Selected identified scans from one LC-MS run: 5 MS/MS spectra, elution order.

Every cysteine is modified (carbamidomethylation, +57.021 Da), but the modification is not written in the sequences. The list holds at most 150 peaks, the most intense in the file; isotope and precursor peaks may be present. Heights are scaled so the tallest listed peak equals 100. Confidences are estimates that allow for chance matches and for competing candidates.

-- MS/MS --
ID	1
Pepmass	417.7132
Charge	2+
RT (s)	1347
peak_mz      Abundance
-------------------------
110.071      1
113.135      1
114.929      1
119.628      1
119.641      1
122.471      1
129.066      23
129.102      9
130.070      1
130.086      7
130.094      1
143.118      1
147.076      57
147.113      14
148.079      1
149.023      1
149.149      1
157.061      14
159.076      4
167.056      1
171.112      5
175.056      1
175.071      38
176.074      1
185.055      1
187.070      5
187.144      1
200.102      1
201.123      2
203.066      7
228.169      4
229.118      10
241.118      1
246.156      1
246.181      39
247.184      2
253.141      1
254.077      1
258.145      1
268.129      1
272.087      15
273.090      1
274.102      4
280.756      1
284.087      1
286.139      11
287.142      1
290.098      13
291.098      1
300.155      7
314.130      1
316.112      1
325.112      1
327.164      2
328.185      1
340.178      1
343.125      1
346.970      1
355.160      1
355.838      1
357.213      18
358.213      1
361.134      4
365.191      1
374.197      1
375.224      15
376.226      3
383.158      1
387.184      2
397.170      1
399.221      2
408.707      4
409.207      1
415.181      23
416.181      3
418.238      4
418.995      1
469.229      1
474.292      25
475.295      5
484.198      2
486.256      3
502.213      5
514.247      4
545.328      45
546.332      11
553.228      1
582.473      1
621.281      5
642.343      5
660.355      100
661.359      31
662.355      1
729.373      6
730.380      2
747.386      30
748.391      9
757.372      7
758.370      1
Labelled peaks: 147.113 (y1), 246.181 (y2), 375.224 (y3), 474.292 (y4), 545.328 (y5), 660.355 (y6), 747.386 (y7), 374.197 (y7++), 175.071 (b2), 290.098 (b3), 361.134 (b4), 129.102 (y1-H2O), 130.086 (y1-NH3), 228.169 (y2-H2O), 357.213 (y3-H2O), 642.343 (y6-H2O), 729.373 (y7-H2O), 365.191 (y7-H2O++), 157.061 (b2-H2O), 272.087 (b3-H2O), 343.125 (b4-H2O), 147.076 (a2), 408.707 (prec-H2O++), 143.118 (int(AV-CO)), 159.076 (int(DA-CO)), 171.112 (int(AV)), 185.055 (int(SD-H2O)), 187.070 (int(DA)), 201.123 (int(VE-CO)), 203.066 (int(SD)), 229.118 (int(VE)), 274.102 (int(SDA)), 286.139 (int(DAV)), 300.155 (int(AVE)), 328.185 (int(VEV)), 399.221 (int(AVEV)), 415.181 (int(DAVE)), 148.079 (a2 iso1), 176.074 (b2 iso1), 247.184 (y2 iso1), 273.090 (b3-H2O iso1), 287.142 (int(DAV) iso1), 291.098 (b3 iso1), 358.213 (y3-H2O iso1), 376.226 (y3 iso1), 409.207 (prec-H2O++ iso1), 416.181 (int(DAVE) iso1), 475.295 (y4 iso1), 546.332 (y5 iso1), 661.359 (y6 iso1), 730.380 (y7-H2O iso1), 748.391 (y7 iso1)
Proposed peptide: SSDAVEVK
Certainty: confident

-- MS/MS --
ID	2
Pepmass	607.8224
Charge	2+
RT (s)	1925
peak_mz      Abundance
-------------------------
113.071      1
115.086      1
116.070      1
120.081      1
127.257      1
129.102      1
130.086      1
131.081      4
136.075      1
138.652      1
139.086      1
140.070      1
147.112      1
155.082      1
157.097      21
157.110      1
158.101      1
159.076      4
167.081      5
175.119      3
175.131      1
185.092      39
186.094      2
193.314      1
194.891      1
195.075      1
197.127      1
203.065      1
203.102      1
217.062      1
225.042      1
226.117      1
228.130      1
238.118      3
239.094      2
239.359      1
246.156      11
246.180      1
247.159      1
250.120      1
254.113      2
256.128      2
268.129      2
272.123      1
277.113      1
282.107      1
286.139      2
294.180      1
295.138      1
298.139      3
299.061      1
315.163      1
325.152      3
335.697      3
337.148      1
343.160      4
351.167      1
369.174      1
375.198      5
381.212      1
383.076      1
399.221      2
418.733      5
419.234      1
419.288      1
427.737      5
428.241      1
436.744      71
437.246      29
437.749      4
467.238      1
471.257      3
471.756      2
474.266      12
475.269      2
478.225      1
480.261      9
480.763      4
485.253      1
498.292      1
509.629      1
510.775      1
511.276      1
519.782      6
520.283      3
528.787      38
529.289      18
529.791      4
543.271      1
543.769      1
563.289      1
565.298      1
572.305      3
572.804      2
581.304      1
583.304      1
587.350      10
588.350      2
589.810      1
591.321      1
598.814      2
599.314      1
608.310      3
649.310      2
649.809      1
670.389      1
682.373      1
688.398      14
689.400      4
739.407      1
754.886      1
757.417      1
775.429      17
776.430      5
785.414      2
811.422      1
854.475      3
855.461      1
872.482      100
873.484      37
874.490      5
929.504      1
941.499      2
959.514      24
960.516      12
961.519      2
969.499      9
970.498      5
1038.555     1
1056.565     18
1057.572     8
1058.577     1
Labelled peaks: 175.119 (y1), 246.156 (y2), 375.198 (y3), 474.266 (y4), 587.350 (y5), 688.398 (y6), 775.429 (y7), 872.482 (y8), 436.744 (y8++), 959.514 (y9), 480.261 (y9++), 1056.565 (y10), 528.787 (y10++), 572.305 (y11++), 159.076 (b2), 256.128 (b3), 343.160 (b4), 157.110 (y1-H2O), 670.389 (y6-H2O), 335.697 (y6-H2O++), 757.417 (y7-H2O), 854.475 (y8-H2O), 855.461 (y8-NH3), 427.737 (y8-H2O++), 941.499 (y9-H2O), 471.257 (y9-H2O++), 1038.555 (y10-H2O), 519.782 (y10-H2O++), 238.118 (b3-H2O), 325.152 (b4-H2O), 131.081 (a2), 315.163 (a4), 598.814 (prec-H2O++), 157.097 (int(SP-CO)), 167.081 (int(SP-H2O)), 185.092 (int(SP)), 254.113 (int(SPS-H2O)), 268.129 (int(PST-H2O)), 272.123 (int(SPS)), 286.139 (int(PST)), 369.174 (int(SPSP)), 399.221 (int(PSTL)), 498.292 (int(PSTLV)), 583.304 (int(PSPSTL)), 158.101 (int(SP-CO) iso1), 186.094 (int(SP) iso1), 247.159 (y2 iso1), 428.241 (y8-H2O++ iso1), 437.246 (y8++ iso1), 437.749 (y8++ iso2), 471.756 (y9-H2O++ iso1), 475.269 (y4 iso1), 480.763 (y9++ iso1), 520.283 (y10-H2O++ iso1), 529.289 (y10++ iso1), 529.791 (y10++ iso2), 572.804 (y11++ iso1), 588.350 (y5 iso1), 599.314 (prec-H2O++ iso1), 689.400 (y6 iso1), 776.430 (y7 iso1), 873.484 (y8 iso1), 874.490 (y8 iso2), 960.516 (y9 iso1), 961.519 (y9 iso2), 1057.572 (y10 iso1), 1058.577 (y10 iso2)
Proposed peptide: ASPSPSTLVEAR
Certainty: confident

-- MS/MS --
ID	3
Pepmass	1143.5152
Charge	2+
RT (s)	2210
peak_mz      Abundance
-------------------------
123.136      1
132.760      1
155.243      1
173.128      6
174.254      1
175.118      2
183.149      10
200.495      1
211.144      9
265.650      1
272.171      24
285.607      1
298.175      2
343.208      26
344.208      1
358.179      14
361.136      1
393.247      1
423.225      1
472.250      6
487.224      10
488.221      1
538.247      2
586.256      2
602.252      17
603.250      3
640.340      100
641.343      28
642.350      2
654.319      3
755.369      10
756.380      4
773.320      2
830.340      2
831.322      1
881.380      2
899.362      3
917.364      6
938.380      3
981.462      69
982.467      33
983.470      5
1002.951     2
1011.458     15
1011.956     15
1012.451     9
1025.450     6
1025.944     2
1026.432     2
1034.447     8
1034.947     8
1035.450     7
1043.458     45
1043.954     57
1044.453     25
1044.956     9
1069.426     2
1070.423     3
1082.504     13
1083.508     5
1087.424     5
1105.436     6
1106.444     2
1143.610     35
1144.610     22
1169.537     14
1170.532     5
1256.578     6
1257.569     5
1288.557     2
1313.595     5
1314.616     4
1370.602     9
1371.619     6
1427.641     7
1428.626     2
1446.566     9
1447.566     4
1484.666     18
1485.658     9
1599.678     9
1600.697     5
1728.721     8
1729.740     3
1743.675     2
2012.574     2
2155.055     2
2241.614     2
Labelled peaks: 175.118 (y1), 272.171 (y2), 343.208 (y3), 472.250 (y4), 640.340 (y6), 755.369 (y7), 981.462 (y9), 1082.504 (y10), 1169.537 (y11), 1256.578 (y12), 1313.595 (y13), 1370.602 (y14), 1427.641 (y15), 1484.666 (y16), 1599.678 (y17), 1728.721 (y18), 938.380 (y19++), 1043.458 (y21++), 298.175 (b3), 1011.458 (y21-CH4SO++), 1034.447 (y21-H2O++), 393.247 (b4-H2O), 173.128 (a2), 183.149 (int(IP-CO)), 211.144 (int(IP)), 358.179 (int(PIM(ox))), 487.224 (int(PIM(ox)E)), 602.252 (int(PIM(ox)ED)), 344.208 (y3 iso1), 603.250 (int(PIM(ox)ED) iso1), 641.343 (y6 iso1), 642.350 (y6 iso2), 756.380 (y7 iso1), 982.467 (y9 iso1), 983.470 (y9 iso2), 1011.956 (y21-CH4SO++ iso1), 1012.451 (y21-CH4SO++ iso2), 1034.947 (y21-H2O++ iso1), 1035.450 (y21-H2O++ iso2), 1043.954 (y21++ iso1), 1044.453 (y21++ iso2), 1044.956 (y21++ iso3), 1083.508 (y10 iso1), 1170.532 (y11 iso1), 1485.658 (y16 iso1)
Proposed peptide: SIPIM(ox)EDGGGGSSTPEDPAEAPR
Certainty: confident

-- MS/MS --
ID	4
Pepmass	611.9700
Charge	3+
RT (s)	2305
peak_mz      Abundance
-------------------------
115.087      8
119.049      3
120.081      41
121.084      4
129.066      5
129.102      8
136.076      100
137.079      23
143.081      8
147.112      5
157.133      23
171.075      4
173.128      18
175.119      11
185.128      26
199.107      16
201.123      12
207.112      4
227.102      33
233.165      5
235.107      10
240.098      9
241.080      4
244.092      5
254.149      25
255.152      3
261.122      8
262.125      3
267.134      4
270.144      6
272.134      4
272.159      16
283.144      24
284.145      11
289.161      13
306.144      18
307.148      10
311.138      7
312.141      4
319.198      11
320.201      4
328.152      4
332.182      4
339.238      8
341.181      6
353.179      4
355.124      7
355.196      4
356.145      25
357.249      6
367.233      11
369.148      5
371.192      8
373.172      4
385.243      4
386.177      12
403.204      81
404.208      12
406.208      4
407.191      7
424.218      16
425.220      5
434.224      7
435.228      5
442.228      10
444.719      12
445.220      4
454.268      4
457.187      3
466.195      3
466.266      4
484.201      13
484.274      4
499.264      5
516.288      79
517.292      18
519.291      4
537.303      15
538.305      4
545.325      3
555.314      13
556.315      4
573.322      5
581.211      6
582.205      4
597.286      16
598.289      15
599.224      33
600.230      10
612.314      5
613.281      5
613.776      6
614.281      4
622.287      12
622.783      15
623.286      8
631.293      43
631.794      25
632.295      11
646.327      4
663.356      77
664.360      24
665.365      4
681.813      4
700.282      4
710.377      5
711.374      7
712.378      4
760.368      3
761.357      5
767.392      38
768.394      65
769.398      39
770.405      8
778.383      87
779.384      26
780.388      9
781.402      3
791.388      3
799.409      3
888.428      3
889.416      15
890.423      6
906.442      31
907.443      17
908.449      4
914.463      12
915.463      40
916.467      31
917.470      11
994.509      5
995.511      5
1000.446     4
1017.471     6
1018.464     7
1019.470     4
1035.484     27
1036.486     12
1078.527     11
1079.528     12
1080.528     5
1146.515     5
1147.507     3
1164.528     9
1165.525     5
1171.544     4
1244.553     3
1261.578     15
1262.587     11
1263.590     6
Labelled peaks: 175.119 (y1), 289.161 (y2), 403.204 (y3), 516.288 (y4), 663.356 (y5), 332.182 (y5++), 778.383 (y6), 906.442 (y7), 1035.484 (y8), 1164.528 (y9), 1261.578 (y10), 631.293 (y10++), 681.813 (y11++), 185.128 (b2), 272.159 (b3), 385.243 (b4), 573.322 (b6), 1171.544 (b11), 272.134 (y2-NH3), 386.177 (y3-NH3), 499.264 (y4-NH3), 646.327 (y5-NH3), 760.368 (y6-H2O), 761.357 (y6-NH3), 888.428 (y7-H2O), 889.416 (y7-NH3), 444.719 (y7-H2O++), 1017.471 (y8-H2O), 1018.464 (y8-NH3), 1146.515 (y9-H2O), 1244.553 (y10-NH3), 622.287 (y10-H2O++), 622.783 (y10-NH3++), 254.149 (b3-H2O), 367.233 (b4-H2O), 454.268 (b5-H2O), 555.314 (b6-H2O), 781.402 (b8-H2O), 157.133 (a2), 357.249 (a4), 545.325 (a6), 173.128 (int(SI-CO)), 199.107 (int(TP)), 201.123 (int(SI)), 227.102 (int(PE)), 244.092 (int(QD)), 328.152 (int(TPE)), 356.145 (int(PEE)), 484.201 (int(PEEQ)), 120.081 (immonium F), 121.084 (immonium F iso1), 255.152 (b3-H2O iso1), 404.208 (y3 iso1), 445.220 (y7-H2O++ iso1), 517.292 (y4 iso1), 556.315 (b6-H2O iso1), 623.286 (y10-NH3++ iso1), 631.794 (y10++ iso1), 632.295 (y10++ iso2), 664.360 (y5 iso1), 665.365 (y5 iso2), 779.384 (y6 iso1), 780.388 (y6 iso2), 890.423 (y7-NH3 iso1), 907.443 (y7 iso1), 908.449 (y7 iso2), 1019.470 (y8-NH3 iso1), 1036.486 (y8 iso1), 1165.525 (y9 iso1), 1262.587 (y10 iso1), 1263.590 (y10 iso2)
Proposed peptide: LASISTPEEQDFINNR
Certainty: confident

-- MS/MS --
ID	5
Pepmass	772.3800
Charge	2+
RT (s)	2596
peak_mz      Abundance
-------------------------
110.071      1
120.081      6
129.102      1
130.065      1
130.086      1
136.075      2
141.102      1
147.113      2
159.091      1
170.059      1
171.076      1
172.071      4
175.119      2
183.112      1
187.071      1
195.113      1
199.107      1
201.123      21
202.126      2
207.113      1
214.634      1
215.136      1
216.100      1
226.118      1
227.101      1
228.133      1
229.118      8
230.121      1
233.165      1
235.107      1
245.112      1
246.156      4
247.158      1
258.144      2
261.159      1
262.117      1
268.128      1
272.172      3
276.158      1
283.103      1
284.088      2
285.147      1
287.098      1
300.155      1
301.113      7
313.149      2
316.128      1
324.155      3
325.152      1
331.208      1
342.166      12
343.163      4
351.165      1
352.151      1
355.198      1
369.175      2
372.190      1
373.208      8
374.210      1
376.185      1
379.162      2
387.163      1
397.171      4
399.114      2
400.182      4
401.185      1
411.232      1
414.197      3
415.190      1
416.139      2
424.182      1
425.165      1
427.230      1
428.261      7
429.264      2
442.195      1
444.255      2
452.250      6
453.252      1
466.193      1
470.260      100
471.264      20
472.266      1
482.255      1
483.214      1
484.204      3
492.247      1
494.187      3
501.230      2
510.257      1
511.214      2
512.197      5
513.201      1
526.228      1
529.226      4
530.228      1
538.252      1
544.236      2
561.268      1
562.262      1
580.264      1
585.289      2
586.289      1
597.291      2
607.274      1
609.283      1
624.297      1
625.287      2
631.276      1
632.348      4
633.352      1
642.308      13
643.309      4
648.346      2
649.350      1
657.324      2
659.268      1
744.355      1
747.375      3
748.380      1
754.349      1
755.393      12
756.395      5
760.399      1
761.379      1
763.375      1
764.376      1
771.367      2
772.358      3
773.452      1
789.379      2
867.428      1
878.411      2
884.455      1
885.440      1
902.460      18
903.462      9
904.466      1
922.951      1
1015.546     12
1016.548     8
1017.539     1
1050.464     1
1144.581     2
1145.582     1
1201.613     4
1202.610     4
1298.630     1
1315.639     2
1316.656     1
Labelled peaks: 147.113 (y1), 276.158 (y2), 373.208 (y3), 470.260 (y4), 585.289 (y5), 755.393 (y7), 1015.546 (y9), 1144.581 (y10), 1201.613 (y11), 1315.639 (y12), 229.118 (b2), 343.163 (b3), 400.182 (b4), 529.226 (b5), 642.308 (b6), 789.379 (b7), 902.460 (b8), 129.102 (y1-H2O), 130.086 (y1-NH3), 258.144 (y2-H2O), 355.198 (y3-H2O), 452.250 (y4-H2O), 1298.630 (y12-NH3), 325.152 (b3-H2O), 511.214 (b5-H2O), 512.197 (b5-NH3), 624.297 (b6-H2O), 625.287 (b6-NH3), 884.455 (b8-H2O), 885.440 (b8-NH3), 201.123 (a2), 372.190 (a4), 501.230 (a5), 761.379 (a7), 763.375 (prec-H2O++), 172.071 (int(NG)), 187.071 (int(GE)), 195.113 (int(PP)), 199.107 (int(PE-CO)), 227.101 (int(PE)), 228.133 (int(LN)), 233.165 (int(LF-CO)), 261.159 (int(LF)), 283.103 (int(NGE-H2O)), 300.155 (int(GEL)), 301.113 (int(NGE)), 324.155 (int(PPE)), 414.197 (int(LNGE)), 120.081 (immonium F), 202.126 (a2 iso1), 230.121 (b2 iso1), 374.210 (y3 iso1), 401.185 (b4 iso1), 453.252 (y4-H2O iso1), 471.264 (y4 iso1), 472.266 (y4 iso2), 513.201 (b5-NH3 iso1), 530.228 (b5 iso1), 586.289 (y5 iso1), 643.309 (b6 iso1), 756.395 (y7 iso1), 903.462 (b8 iso1), 904.466 (b8 iso2), 1016.548 (y9 iso1), 1145.582 (y10 iso1), 1202.610 (y11 iso1)
Proposed peptide: DLNGELFLGDPPEK
Certainty: probable

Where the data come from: Source organism: Homo sapiens. Precursors were fragmented using HCD.